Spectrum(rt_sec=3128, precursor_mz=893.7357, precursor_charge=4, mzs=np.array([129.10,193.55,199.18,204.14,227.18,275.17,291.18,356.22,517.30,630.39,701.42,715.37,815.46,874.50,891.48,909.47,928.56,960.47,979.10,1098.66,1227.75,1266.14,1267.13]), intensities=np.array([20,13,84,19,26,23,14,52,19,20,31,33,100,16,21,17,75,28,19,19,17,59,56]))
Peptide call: LIEIMDIPVFHDDQHGTAIISGAGIINALEIAGK - 90%
Mods: none | Elemental formula: C160H259N41O49S | Calculated monoisotopic mass: 3570.8756 Da | Precursor error: +10.7 ppm | Cleavages seen: 12 of 33 | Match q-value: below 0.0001 | Neutral mass: 3570.914 Da | Stretches of unproven order: I4-D6, I7-A23, E30-I31, G33-K34
Identified fragments: 815.46: y(8) | 199.18: a(2) | 928.56: y(9) | 1266.14: b(24)^2 | 356.22: b(3) | 715.37: b(6) | 701.42: y(7) | 227.18: b(2) | 275.17: y(3) | 129.10: y(1)-H2O | 630.39: y(6) | 1098.66: y(11) | 204.14: y(2) | 517.30: y(5)

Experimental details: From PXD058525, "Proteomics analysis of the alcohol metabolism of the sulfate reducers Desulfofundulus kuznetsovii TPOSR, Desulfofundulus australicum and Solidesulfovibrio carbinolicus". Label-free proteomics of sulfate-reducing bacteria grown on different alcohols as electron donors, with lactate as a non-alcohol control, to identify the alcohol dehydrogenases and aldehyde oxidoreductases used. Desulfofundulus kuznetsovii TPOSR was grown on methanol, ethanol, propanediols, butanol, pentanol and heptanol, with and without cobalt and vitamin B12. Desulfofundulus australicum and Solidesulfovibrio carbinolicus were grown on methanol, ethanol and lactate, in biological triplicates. The proteins underwent trypsin digestion. Recorded with HCD fragmentation (instrument: Orbitrap Exploris 480).